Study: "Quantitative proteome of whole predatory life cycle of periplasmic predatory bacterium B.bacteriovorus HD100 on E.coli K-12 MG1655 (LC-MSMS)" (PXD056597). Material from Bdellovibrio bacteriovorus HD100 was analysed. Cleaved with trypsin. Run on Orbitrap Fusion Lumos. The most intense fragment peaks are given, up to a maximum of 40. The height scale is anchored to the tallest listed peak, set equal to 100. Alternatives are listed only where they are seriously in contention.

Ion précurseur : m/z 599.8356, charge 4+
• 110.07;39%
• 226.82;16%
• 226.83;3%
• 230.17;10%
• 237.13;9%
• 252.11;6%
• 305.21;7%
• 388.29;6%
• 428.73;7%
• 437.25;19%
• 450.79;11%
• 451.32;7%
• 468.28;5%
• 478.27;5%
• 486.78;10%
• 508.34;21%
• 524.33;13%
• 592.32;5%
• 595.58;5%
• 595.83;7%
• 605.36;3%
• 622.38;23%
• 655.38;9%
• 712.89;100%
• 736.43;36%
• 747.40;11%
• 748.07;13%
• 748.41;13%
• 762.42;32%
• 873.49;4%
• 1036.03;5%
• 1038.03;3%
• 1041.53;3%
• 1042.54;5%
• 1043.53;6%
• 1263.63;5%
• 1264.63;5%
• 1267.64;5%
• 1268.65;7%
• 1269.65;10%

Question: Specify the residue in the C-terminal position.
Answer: Lysine, K.

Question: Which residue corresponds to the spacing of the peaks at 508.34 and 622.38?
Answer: Here the gap is 114.04, a match for asparagine (N) with its residue mass of 114.04.

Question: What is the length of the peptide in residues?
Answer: Peptide length = 12 residues.

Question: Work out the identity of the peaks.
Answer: y1 +K(+304.21) 451.32, y2 +G 508.34, y3 +N 622.38, y4 +N 736.43, y5 +H 873.49, y5 2+ 437.25, y6 2+ +V 486.78, b1 +(+304.21)-Y 468.28, b2 2+ +K(+304.21) 450.79, b3 2+ +F 524.33, b5 2+ +FD 655.38, b6 2+ +D 712.89, b7 2+ +V 762.42, b9 3+ +HN 592.32, y3-NH3 605.36, y5-NH3 2+ 428.73, y6-NH3 2+ 478.27, precursor-NH3 4+ 595.58, int. VH 237.13, int. HN 252.11, H immonium 110.07, cleaved tag 305.21, precursor-NH3 4+ isotope 595.83

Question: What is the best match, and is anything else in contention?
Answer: {"(+304.21)-YK(+304.21)FFDDVHNNGK(+304.21)": "99%"}

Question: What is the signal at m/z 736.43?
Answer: The peak at m/z 736.43 belongs to y4, i.e. the last 4 residues (NNGK), charge 1+.

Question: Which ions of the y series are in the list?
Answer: y1, y2, y3, y4, y5 and y6.